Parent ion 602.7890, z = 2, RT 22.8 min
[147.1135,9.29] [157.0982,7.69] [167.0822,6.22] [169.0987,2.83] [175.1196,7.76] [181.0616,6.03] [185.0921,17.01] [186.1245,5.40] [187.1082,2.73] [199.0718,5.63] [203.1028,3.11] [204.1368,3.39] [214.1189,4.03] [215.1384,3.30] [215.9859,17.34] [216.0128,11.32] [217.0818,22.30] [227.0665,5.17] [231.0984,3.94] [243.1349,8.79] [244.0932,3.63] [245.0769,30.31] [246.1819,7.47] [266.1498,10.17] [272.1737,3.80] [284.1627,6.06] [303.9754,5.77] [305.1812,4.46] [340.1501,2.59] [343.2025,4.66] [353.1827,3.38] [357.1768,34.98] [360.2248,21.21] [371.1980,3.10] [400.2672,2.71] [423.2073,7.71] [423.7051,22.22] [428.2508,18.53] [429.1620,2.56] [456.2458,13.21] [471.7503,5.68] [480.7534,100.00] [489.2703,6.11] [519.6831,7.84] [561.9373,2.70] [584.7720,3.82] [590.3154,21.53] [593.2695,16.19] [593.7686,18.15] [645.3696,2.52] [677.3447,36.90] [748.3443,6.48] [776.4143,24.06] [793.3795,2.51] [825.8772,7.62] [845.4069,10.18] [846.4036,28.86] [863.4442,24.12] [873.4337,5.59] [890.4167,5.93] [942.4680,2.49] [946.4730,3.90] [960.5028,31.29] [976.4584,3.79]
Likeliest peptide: DEPSVSPTSTGK - 0.99
Modifications: none | Molecular formula: C49H81N13O22 | Calculated monoisotopic mass: 1203.5619 Da | Cleavages seen: 8 of 11 | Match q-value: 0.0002 | Protein match: NADH:ubiquinone oxidoreductase complex assembly factor 2 (NDUFAF2, A0AAA9SXT9) | Residues: 176-187 | Taxon: Bos taurus | Precursor neutral mass: 1203.563 Da | Order taken from the database: D1-E2, P7-S9
Fragment ions:
- y1, 147.1135
- int. PS-CO, 157.0982
- int. PS-H2O, 167.0822
- int. PS, 185.0921
- y2-H2O, 186.1245
- y2-NH3, 187.1082
- y2, 204.1368
- a2, 217.0818
- b2-H2O, 227.0665
- b2, 245.0769
- int. PSV-H2O, 266.1498
- int. PSV, 284.1627
- y3, 305.1812
- b4, 429.1620
- y10-H2O++, 471.7503
- y10++, 480.7534
- y6, 590.3154
- y7, 677.3447
- y8, 776.4143
- y9, 863.4442
- y10, 960.5028

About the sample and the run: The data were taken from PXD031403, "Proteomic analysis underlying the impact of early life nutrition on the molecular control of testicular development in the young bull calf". Organism of origin: Bos taurus. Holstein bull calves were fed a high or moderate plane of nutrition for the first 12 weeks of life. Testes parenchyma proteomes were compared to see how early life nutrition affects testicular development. The sample: material: testes parenchyma. Peptides were generated by digestion with trypsin. Spectra were recorded on Q Exactive using HCD fragmentation.